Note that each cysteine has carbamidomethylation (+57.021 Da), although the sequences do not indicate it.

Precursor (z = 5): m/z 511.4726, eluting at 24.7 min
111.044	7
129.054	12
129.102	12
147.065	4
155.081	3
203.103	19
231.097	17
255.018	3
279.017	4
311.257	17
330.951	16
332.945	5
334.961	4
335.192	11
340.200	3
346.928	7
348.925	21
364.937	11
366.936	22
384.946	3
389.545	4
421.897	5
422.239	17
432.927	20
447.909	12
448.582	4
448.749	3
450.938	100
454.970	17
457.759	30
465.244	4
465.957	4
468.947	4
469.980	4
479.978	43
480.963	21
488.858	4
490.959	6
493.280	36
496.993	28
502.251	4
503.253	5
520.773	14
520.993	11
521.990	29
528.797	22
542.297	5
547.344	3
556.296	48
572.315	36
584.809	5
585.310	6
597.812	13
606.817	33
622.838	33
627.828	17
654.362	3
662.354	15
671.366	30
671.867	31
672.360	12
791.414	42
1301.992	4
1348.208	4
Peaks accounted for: {"y8++": 422.239, "y9++ +A": 457.759, "y10++ +A": 493.280, "y11++ +A": 528.797, "y12++ +S": 572.315, "y13++ +T": 622.838, "y14++ +P": 671.366, "y14+++": 447.909, "b2+ +PG": 155.081, "b4+ +GK": 340.200, "b11++": 448.749, "b13++ +SG": 520.773, "b14++ +A": 556.296, "b15++ +T": 606.817, "y6-NH3+": 654.362, "y14-H2O++": 662.354, "b15-H2O++": 597.812, "y14++ M+1": 671.867}
First choice: PGGKKVAGGGSSGATPTSAAATAPSGVRR
ID confidence: 90%
Modified residues: none | Chemical formula: C105H181N37O37 | Bonds covered: 12 of 28 | Taxon: Homo sapiens

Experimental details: Organism of origin: Homo sapiens. The enzyme used for digestion was trypsin. The spectra were recorded with HCD fragmentation.